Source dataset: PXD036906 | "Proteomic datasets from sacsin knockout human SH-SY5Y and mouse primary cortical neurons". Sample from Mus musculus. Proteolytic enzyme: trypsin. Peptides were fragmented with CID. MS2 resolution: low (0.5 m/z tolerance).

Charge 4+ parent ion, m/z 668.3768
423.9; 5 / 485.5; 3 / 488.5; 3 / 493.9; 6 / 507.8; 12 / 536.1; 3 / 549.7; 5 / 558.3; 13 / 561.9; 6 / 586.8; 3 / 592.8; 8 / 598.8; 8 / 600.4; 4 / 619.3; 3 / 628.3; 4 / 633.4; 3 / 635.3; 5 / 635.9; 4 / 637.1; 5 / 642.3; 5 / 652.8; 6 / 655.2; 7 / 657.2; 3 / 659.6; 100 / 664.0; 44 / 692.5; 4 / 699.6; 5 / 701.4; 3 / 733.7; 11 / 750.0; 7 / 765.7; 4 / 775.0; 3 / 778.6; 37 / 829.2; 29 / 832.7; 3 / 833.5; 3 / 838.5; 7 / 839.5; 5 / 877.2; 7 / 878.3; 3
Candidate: (+229.16)-ELQYNHTGTQFFEIK(+229.16)K(+229.16), 0.99
PTMs: a TMT 6/10/11-plex tag on the N-terminus, a TMT 6/10/11-plex tag on K15 and a TMT 6/10/11-plex tag on K16; Formula: C115[13C]12H195N26[15N]3O33; Monoisotopic mass: 2669.4786 Da; Explained intensity: 41%; Backbone bonds with an ion: 5 of 15; Species: Mus musculus; Order not shown by the fragments: E1-Q3, Y4-H6, T9-I14
Assignments:
b6^2 507.8
b7^2 558.3
y11-H2O^3 592.8
b3 600.4
prec-H2O^4 664.0
y2 733.7
y8^2 750.0
y9^2 778.6
y10^2 829.2